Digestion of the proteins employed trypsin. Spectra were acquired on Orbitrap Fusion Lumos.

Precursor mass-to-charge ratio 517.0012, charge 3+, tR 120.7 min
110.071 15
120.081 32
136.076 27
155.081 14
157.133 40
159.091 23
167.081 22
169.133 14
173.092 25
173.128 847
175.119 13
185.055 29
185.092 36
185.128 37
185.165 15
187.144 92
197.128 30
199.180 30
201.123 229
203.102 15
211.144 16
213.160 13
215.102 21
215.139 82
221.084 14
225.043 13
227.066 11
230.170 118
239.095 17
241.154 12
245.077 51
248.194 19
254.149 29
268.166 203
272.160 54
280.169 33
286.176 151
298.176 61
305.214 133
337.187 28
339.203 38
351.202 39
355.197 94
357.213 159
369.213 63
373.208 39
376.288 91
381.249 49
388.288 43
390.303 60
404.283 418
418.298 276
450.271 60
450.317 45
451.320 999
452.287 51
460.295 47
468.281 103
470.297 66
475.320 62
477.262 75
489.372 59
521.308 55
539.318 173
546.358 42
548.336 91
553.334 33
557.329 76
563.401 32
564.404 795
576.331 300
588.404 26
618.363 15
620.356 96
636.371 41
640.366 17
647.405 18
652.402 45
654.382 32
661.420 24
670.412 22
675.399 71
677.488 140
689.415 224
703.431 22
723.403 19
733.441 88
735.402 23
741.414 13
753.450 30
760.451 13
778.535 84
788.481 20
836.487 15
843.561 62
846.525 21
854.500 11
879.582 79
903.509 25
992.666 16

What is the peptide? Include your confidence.
SIATLAITTLLK[TMTpro]
Estimated probability: 99%

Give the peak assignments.
int. AT-H2O 155.081, int. IA-CO 157.133, int. AT 173.092, a2 173.128, int. TT-H2O 185.092, int. IA 185.128, int. TL-CO 187.144, int. TL-H2O 197.128, b2 201.123, int. TT 203.102, int. TL 215.139, b3-H2O 254.149, int. IAT-H2O 268.166, b3 272.160, int. IAT 286.176, tag ion 305.214, b4-H2O 355.197, int. ATLA 357.213, b4 373.208, y1 451.320, b5-H2O 468.281, b6-H2O 539.318, b6 557.329, y2 564.404, b7-H2O 652.402, b7 670.412, y3 677.488, b8-H2O 753.450, y4 778.535, b9-H2O 854.500, y5 879.582, y6 992.666